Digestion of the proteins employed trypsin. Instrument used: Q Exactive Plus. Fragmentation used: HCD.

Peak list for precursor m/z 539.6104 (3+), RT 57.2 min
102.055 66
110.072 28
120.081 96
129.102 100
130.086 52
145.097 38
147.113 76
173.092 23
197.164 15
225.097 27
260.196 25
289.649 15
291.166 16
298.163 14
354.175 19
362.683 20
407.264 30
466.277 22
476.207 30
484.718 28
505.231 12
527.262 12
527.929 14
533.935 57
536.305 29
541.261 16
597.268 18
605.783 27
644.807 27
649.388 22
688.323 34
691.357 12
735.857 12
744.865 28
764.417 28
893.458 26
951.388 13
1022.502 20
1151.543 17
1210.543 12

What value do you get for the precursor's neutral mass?
First m/z − 1.00728, then × 3: 1615.809 Da.

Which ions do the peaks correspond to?
102.055: imm E | 110.072: imm H | 120.081: imm F | 129.102: y1-H2O | 130.086: y1-NH3 | 147.113: y1 | 225.097: int SH | 260.196: y2 | 289.649: b5-NH3^2 | 298.163: b5^2 | 354.175: b6-NH3^2 | 362.683: b6^2 | 407.264: y3 | 466.277: b4 | 476.207: b8-NH3^2 | 484.718: b8^2 | 505.231: int DLEF | 533.935: p-NH3^3 | 536.305: y4 | 541.261: b9^2 | 597.268: b10-NH3^2 | 605.783: b10^2 | 644.807: y10^2 | 649.388: y5 | 688.323: y11^2 | 735.857: b12^2 | 744.865: y12^2 | 764.417: y6 | 893.458: y7 | 1022.502: y8 | 1151.543: y9

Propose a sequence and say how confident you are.
KISHEEEDLEFLK (prob. 99%)